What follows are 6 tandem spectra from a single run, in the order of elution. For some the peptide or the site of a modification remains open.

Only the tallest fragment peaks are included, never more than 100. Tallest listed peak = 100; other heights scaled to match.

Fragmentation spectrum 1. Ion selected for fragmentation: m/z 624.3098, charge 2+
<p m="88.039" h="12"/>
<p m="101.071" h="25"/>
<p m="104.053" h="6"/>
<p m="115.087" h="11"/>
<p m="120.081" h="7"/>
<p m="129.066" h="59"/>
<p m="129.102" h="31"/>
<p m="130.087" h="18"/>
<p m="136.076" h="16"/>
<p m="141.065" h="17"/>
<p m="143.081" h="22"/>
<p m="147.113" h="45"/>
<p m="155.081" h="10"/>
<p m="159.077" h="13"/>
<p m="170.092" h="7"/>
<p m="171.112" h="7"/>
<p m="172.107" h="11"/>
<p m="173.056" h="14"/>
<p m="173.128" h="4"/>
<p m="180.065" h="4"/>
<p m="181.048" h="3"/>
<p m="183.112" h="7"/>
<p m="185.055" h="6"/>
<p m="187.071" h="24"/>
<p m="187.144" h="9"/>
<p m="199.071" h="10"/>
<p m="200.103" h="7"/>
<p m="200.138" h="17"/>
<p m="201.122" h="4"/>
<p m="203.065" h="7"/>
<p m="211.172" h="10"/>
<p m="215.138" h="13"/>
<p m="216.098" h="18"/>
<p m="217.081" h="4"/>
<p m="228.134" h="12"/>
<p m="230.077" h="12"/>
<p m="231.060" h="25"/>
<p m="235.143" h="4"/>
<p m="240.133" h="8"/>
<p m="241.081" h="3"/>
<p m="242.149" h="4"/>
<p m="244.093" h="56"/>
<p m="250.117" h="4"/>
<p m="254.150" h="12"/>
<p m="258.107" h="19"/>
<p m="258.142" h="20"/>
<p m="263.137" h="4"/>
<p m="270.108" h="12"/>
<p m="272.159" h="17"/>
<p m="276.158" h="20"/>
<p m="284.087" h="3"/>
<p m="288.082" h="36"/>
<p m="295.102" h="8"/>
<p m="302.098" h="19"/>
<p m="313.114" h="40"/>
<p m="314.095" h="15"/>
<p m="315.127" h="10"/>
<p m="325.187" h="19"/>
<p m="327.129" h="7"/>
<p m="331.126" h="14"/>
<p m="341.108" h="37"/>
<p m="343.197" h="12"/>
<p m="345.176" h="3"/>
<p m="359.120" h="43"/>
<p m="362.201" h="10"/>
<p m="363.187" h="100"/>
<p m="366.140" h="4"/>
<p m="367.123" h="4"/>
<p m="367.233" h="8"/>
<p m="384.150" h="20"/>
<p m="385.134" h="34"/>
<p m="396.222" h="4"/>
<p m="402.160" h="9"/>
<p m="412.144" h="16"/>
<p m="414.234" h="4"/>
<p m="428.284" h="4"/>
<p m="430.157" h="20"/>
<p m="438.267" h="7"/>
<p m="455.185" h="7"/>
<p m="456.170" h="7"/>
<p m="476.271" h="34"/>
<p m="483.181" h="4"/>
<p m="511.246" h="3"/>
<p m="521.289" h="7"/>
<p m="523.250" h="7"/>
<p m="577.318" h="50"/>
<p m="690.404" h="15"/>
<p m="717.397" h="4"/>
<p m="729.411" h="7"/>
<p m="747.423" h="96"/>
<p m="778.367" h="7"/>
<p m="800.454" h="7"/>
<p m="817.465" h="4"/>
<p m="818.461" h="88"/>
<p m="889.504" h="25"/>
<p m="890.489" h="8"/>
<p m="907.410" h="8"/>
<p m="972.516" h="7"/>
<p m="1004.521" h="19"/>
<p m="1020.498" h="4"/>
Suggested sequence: unassigned

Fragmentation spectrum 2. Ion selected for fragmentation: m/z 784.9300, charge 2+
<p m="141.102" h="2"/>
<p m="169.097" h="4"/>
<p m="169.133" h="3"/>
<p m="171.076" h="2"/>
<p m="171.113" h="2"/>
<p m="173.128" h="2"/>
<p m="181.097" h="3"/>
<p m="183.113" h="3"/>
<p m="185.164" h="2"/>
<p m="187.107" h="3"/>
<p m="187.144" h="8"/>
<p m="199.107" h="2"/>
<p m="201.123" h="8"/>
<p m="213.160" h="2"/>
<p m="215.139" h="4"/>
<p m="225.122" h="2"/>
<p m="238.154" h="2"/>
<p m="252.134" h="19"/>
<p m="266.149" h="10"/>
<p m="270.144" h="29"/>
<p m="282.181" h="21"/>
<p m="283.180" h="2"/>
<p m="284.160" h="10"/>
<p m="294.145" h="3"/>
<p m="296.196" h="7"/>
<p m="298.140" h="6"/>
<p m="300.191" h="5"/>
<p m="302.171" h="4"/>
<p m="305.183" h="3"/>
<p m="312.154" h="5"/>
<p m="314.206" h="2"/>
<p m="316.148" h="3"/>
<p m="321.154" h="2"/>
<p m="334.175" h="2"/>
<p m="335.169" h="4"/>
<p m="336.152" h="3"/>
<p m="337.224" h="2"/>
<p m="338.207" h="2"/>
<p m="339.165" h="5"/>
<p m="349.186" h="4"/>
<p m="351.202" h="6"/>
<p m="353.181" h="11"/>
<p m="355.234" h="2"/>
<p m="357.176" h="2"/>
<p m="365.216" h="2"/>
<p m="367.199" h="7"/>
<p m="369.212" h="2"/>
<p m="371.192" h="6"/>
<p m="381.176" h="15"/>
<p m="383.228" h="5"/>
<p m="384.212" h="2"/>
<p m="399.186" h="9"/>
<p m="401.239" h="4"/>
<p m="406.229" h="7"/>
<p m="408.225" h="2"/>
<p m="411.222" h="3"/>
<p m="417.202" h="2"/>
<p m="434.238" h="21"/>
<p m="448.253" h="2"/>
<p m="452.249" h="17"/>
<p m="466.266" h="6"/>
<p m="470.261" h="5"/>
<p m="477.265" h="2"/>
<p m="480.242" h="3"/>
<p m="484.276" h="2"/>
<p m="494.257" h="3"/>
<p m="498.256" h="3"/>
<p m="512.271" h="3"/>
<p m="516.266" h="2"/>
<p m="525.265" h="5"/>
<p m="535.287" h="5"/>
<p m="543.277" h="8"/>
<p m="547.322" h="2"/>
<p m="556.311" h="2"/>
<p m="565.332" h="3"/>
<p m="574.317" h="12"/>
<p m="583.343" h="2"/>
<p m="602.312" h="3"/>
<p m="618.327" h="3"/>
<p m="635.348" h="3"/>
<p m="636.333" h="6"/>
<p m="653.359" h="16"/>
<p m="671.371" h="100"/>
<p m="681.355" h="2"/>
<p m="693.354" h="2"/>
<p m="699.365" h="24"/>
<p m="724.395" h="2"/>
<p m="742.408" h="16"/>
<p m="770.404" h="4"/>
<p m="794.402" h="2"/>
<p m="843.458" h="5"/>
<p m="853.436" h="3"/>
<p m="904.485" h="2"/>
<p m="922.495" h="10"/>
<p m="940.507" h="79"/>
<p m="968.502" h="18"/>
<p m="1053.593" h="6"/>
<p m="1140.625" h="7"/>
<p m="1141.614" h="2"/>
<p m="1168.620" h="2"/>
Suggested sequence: VSTIS[Formyl]LPTAPPATGTK
P(correct): 70%
Also possible: VST[Formyl]ISLPTAPPATGTK (confidence 15%)
Assigned peaks, assuming the first: y7 = 671.37 | y10 = 940.51 | b3-18 = 270.14 | y7-18 = 653.36 | y8 = 742.41 | y6 = 574.32 | y10-18 = 922.50 | internal-STI-18 = 284.16 | internal-APP = 266.15 | internal-TI-28 = 187.14 | internal-PTAP = 367.20 | y4 = 406.23 | y11 = 1053.59 | y9 = 843.46 | internal-PTAPPA = 535.29 | b4-18 = 383.23 | internal-PPATGT = 525.27 | b2-18 = 169.10 | internal-STI = 302.17 | b4 = 401.24 | internal-TI = 215.14 | b5-18 = 498.26 | b2 = 187.11 | y3 = 305.18 | internal-PT-18 = 181.10 | y8-18 = 724.40 | y5 = 477.27 | y6-18 = 556.31 | y12 = 1168.62 | internal-PT = 199.11 | b5 = 516.27 | internal-PT-28 = 171.11

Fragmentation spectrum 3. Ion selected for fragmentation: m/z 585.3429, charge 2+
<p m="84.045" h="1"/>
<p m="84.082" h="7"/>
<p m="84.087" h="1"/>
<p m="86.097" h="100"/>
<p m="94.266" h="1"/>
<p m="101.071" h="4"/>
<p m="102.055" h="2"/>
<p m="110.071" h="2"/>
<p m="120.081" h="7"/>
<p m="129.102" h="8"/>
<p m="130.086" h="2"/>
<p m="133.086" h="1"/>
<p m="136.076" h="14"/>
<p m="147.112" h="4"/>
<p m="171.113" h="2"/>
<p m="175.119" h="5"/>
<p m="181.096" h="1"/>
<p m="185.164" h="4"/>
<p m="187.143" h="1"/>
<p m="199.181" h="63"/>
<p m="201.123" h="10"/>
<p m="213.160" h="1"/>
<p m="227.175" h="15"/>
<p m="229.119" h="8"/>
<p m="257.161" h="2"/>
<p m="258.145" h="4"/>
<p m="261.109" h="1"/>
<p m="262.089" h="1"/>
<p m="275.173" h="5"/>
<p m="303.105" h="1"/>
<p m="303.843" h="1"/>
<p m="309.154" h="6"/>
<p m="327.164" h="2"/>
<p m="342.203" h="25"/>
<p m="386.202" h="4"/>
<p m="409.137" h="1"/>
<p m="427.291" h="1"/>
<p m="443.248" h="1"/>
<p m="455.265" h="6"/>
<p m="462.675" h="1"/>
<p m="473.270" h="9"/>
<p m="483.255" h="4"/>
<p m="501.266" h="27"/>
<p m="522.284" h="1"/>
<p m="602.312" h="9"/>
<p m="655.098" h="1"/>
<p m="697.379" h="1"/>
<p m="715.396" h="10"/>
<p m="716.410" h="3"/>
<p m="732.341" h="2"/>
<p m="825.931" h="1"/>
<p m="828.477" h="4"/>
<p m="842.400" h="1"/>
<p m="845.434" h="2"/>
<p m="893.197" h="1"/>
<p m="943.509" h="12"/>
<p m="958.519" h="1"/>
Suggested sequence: LIDILTPT[Formyl]QK
P(correct): 85%
Also possible: LIDILT[Formyl]PTQK (confidence 5%)
Assigned peaks, assuming the first: imm. L/I = 86.10 | a2 = 199.18 | y4 = 501.27 | b3 = 342.20 | b2 = 227.18 | y8 = 943.51 | internal-ID-28 = 201.12 | y6 = 715.40 | y5 = 602.31 | y1-18 = 129.10 | internal-ID = 229.12 | imm. K-17 = 84.08 | y2 = 275.17 | y3-18 = 386.20 | y2-17 = 258.15 | y4-18 = 483.26 | y1 = 147.11 | imm. Q = 101.07 | y7 = 828.48 | y1-17 = 130.09 | y2-18 = 257.16 | imm. Q-17 = 84.05 | internal-DILT = 443.25 | y6-18 = 697.38

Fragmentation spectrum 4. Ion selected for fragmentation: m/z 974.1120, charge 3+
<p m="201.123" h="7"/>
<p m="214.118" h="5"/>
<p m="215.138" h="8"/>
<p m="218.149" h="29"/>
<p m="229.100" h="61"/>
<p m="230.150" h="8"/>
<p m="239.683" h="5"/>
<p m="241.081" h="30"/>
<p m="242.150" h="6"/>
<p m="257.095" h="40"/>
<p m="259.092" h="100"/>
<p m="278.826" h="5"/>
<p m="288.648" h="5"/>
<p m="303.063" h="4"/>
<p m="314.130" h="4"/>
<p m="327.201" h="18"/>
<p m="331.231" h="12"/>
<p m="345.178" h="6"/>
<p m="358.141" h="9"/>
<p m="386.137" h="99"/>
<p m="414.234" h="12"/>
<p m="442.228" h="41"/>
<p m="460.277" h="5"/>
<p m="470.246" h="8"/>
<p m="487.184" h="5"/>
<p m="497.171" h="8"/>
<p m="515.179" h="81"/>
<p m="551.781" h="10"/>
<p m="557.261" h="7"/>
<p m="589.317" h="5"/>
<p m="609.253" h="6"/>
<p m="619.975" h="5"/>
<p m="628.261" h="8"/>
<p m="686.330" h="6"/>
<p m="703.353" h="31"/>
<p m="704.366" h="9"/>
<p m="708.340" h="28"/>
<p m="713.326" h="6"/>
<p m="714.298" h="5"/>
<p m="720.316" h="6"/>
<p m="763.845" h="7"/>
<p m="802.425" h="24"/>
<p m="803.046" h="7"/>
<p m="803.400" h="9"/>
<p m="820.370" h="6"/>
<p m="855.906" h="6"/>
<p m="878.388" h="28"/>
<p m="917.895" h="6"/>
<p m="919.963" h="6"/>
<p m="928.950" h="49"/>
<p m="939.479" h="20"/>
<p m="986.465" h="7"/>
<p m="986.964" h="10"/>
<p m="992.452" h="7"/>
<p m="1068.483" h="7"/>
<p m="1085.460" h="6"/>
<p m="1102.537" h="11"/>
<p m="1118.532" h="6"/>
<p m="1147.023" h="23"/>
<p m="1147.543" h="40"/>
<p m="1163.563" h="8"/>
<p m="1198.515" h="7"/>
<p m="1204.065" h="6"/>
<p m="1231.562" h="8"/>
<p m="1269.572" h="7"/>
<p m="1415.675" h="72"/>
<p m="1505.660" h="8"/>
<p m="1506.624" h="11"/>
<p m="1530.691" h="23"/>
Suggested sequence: C[Pyro-carbamidomethyl]IEEIGTYDPTKDPSEYHVNEELAK
P(correct): 75%
Also possible: none of these (confidence 25%)
Assigned peaks: internal-EE = 259.09 | b3 = 386.14 | b4 = 515.18 | y12 = 1415.68 | a2 = 229.10 | y16^2 = 928.95 | internal-DPTK = 442.23 | b2 = 257.10 | y6 = 703.35 | internal-EE-18 = 241.08 | y2 = 218.15 | y12^2 = 708.34 | y7 = 802.43 | y13 = 1530.69 | y20^2 = 1147.02 | y8 = 939.48 | internal-PTK = 327.20 | y3 = 331.23 | y9 = 1102.54 | y17^2+i = 986.96 | y9^2 = 551.78 | a3 = 358.14 | y8^2 = 470.25 | b4-18 = 497.17 | b13 = 1505.66 | internal-TK = 230.15 | b5 = 628.26 | y17^2 = 986.47 | y2-17 = 201.12 | internal-PSEYHV = 713.33 | y19^2 = 1118.53 | y6-17 = 686.33 | internal-TKD = 345.18 | y4 = 460.28 | a4 = 487.18 | y5 = 589.32 | internal-VN = 214.12 | internal-DPT = 314.13

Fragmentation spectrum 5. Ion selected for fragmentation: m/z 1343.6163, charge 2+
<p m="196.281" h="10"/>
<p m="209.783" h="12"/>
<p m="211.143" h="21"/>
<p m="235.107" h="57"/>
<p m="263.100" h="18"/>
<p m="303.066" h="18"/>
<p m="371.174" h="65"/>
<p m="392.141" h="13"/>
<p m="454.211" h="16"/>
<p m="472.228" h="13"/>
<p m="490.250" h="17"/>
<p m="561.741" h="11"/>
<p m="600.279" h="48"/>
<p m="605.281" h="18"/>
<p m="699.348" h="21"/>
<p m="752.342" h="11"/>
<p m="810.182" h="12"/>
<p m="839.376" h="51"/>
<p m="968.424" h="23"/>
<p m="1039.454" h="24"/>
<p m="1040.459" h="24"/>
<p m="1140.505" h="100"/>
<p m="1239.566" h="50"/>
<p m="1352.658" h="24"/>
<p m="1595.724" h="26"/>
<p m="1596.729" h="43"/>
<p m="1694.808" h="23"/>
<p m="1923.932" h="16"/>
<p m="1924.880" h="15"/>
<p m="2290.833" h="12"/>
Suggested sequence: DFEPLC[Carbamidomethyl]TQVNEIVTAESFDDVEK isolated at M+1
P(correct): 99%
Assigned peaks: y10 = 1140.51 | internal-PLC[Carbamidomethyl] = 371.17 | a2 = 235.11 | y7 = 839.38 | y11 = 1239.57 | internal-PLC[Carbamidomethyl]TQ = 600.28 | y14+i = 1596.73 | y14 = 1595.72 | y9+i = 1040.46 | y12 = 1352.66 | y9 = 1039.45 | y8 = 968.42 | y15 = 1694.81 | internal-PLC[Carbamidomethyl]TQV = 699.35 | internal-PL = 211.14 | y5 = 605.28 | b2 = 263.10 | y4 = 490.25 | y17 = 1923.93 | b3 = 392.14 | y6 = 752.34

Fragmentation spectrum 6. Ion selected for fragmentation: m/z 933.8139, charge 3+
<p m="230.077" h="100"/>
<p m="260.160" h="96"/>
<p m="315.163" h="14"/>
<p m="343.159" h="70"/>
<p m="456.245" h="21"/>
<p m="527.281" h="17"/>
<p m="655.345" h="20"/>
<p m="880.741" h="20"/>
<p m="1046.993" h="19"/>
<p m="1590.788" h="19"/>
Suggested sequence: N[Deamidated]NILAQAGQSMLAQANQSTQGVLSLLQ
P(correct): 30%
Also possible: NN[Deamidated]ILAQAGQSMLAQANQSTQGVLSLLQ (confidence 30%); none of these (confidence 40%)
Assigned peaks, assuming the first: b2 = 230.08 | y2 = 260.16 | b3 = 343.16 | b4 = 456.25 | b6 = 655.35 | b5 = 527.28 | a3 = 315.16

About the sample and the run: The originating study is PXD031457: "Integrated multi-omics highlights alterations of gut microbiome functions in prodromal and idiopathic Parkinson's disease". Fecal proteins reduced (DTT), alkylated (iodoacetamide), SP3 bead clean-up, trypsin digestion, two peptide elution fractions; nanoLC on Acclaim PepMap C18 coupled via TriVersa NanoMate to Q Exactive HF, full MS 350-1550 m/z at 120,000 resolution, label-free. Sample details: organism: human gut metagenome; material: feces; clinical group: idiopathic REM sleep behaviour disorder. Proteolysis: trypsin. Measurements were performed with Q Exactive HF as the instrument.